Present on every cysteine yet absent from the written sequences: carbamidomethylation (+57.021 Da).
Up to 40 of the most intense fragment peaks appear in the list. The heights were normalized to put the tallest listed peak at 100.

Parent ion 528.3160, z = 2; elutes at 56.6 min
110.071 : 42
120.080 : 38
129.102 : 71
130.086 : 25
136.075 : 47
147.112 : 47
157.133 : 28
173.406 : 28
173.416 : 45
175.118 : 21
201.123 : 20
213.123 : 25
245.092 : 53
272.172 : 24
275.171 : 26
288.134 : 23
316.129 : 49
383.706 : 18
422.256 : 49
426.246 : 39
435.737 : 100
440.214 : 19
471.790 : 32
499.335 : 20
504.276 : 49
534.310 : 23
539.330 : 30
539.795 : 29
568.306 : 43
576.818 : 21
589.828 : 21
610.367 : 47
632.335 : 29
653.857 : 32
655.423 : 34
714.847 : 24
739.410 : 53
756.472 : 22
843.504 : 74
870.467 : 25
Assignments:
175.118 → y1
272.172 → y2
499.335 → y4
655.423 → y6
756.472 → y7
843.504 → y8
422.256 → y8++
471.790 → y9++
213.123 → b2
440.214 → b5-H2O
Sequence: (+42.01)-AVSTGVKVPR (0.99)
Modifications: acetylation on the N-terminus
Molecular formula: C46H82N14O14
Monoisotopic mass: 1054.6135 Da
Precursor mass error: +3.7 ppm
Share of listed intensity explained: 22%
Bond coverage: 7 of 9
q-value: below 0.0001

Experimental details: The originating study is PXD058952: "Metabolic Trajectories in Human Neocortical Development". Species of origin: Homo sapiens. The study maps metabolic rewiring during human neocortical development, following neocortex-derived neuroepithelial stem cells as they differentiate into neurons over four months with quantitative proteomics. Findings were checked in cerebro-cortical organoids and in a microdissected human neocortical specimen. Reduction/alkylation, S-trap trypsin digestion; EASY-nanoLC with 50 cm C18 column, 80 min gradient; Orbitrap Fusion; DDA (HCD) for spectral library, DIA with 40 variable windows for samples. Proteins were cut into peptides with trypsin. MS instrument: Orbitrap Fusion | fragmentation: HCD.